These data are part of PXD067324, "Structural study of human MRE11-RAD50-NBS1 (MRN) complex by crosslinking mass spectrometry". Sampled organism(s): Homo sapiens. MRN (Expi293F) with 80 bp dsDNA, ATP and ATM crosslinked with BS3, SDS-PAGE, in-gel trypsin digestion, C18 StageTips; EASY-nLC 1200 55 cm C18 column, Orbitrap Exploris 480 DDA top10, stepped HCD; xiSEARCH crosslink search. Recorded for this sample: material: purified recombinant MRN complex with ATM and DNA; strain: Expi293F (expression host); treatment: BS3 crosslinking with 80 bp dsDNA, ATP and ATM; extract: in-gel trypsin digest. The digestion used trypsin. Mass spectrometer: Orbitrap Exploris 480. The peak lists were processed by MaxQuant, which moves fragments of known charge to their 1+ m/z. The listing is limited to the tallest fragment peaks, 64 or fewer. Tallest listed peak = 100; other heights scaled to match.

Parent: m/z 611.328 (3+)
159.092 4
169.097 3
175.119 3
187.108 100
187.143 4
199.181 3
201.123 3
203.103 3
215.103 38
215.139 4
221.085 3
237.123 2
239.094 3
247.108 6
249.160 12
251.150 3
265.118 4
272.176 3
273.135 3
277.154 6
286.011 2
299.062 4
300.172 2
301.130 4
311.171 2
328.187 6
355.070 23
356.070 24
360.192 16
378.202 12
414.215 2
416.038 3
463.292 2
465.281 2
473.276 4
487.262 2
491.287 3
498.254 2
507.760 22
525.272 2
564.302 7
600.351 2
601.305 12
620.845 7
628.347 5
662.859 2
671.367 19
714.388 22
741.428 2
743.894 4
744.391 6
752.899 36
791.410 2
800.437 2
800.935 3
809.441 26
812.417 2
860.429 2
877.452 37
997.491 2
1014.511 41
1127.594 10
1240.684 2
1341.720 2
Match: DVIYTLIHYINQRPS (prob. 99%)
PTMs: none
Formula: C84H130N22O24
Matched intensity: 82%
Protein's organism: Homo sapiens
Precursor neutral mass: 1830.962 Da
Peptide ends: one end was not made by the enzyme
Order taken from the database: D1-V2, Q12-R13, P14-S15
Peak annotations: 203.103 is y(2)+, 487.262 is y(4)+, 601.305 is y(5)+, 714.388 is y(6)+, 877.452 is y(7)+, 1014.511 is y(8)+, 507.760 is y(8)++, 1127.594 is y(9)+, 564.302 is y(9)++, 1240.684 is y(10)+, 620.845 is y(10)++, 1341.720 is y(11)+, 671.367 is y(11)++, 752.899 is y(12)++, 809.441 is y(13)++, 215.103 is b(2)+, 328.187 is b(3)+, 860.429 is y(7)-NH3+, 997.491 is y(8)-NH3+, 662.859 is y(11)-NH3++, 743.894 is y(12)-H2O++, 744.391 is y(12)-NH3++, 800.437 is y(13)-H2O++, 800.935 is y(13)-NH3++, 187.108 is a(2)+, 187.143 is int. TL-CO, 215.139 is int. TL, 237.123 is int. YT-CO, 247.108 is int. YT-H2O, 249.160 is int. IY-CO, 251.150 is int. IH, 265.118 is int. YT, 273.135 is int. HY-CO, 277.154 is int. IY, 301.130 is int. HY, 360.192 is int. IYT-H2O, 378.202 is int. IYT, 414.215 is int. IHY, 465.281 is int. TLIH, 491.287 is int. IYTL